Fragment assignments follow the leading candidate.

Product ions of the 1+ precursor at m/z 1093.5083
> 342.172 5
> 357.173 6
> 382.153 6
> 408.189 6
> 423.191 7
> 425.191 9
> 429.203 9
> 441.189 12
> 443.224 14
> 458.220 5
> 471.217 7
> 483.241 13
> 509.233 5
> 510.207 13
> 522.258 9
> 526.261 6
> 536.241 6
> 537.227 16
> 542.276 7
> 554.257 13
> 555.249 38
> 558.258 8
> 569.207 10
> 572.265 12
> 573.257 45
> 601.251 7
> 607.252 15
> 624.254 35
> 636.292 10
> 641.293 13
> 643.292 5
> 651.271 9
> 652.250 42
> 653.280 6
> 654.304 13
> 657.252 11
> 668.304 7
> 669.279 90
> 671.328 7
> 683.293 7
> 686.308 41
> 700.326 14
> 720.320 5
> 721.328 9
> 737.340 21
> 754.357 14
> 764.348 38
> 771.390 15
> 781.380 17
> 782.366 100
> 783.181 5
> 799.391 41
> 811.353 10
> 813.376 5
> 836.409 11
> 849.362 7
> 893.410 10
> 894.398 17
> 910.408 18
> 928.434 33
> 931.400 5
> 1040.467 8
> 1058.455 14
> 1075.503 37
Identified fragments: 342.172 (internal-NNL) | 357.173 (b3) | 429.203 (internal-VTNN) | 441.189 (b4-NH3) | 443.224 (internal-TNNL) | 458.220 (b4) | 471.217 (internal-NNLE) | 522.258 (y4) | 554.257 (b5-H2O) | 572.265 (b5) | 636.292 (y5) | 668.304 (b6-H2O) | 669.279 (b6-NH3) | 686.308 (b6) | 720.320 (y6-NH3) | 737.340 (y6) | 771.390 (a7) | 781.380 (b7-H2O) | 782.366 (b7-NH3) | 799.391 (b7) | 836.409 (y7) | 910.408 (b8-H2O) | 928.434 (b8) | 1075.503 (prec-H2O)
ID: QEVTNNLEF
ID confidence: almost certain, 99%
Modifications: none | Precursor mass error: -7.1 ppm | Bond coverage: 7 of 8 | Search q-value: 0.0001 | Residues whose order the peaks leave open: Q1-E2

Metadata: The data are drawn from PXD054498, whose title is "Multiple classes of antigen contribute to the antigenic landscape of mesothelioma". Organism(s): Homo sapiens. Sample details: material: pleural effusion cells; clinical group: epithelioid malignant pleural mesothelioma; extract: HLA class I peptides (W6/32 immunoprecipitation). Enzyme field: none; sample not digested. The mass spectrometer used for acquisition was Bruker Daltonics timsTOF series.